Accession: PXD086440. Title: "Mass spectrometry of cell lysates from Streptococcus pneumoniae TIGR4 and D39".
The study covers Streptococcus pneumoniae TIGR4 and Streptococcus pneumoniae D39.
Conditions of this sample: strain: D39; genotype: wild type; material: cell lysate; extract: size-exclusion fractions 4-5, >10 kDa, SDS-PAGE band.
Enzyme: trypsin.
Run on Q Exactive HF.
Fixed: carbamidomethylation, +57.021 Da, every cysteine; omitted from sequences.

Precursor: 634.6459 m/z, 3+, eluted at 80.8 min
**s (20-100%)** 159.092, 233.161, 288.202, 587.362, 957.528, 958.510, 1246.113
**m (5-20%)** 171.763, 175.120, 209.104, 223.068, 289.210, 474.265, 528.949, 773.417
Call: LFSEMHAEPSWLADLR
Chance of being right: 90%
Modifications: none
Calculated mass: 1900.9142 Da
Precursor error: +0.9 ppm
Intensity explained: 72%
Bonds covered: 6 of 15
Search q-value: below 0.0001
From protein: FeS assembly protein SufD (sufD, A0A0H2ZMP6)
Organism: Streptococcus pneumoniae
Precursor neutral mass: 1900.916 Da
What each peak is:
m/z 288.202: y2+
m/z 957.528: y8+
m/z 233.161: a2+
m/z 159.092: imm(W)
m/z 587.362: y5+
m/z 209.104: internal HA
m/z 773.417: y6+
m/z 474.265: y4+
m/z 175.120: y1+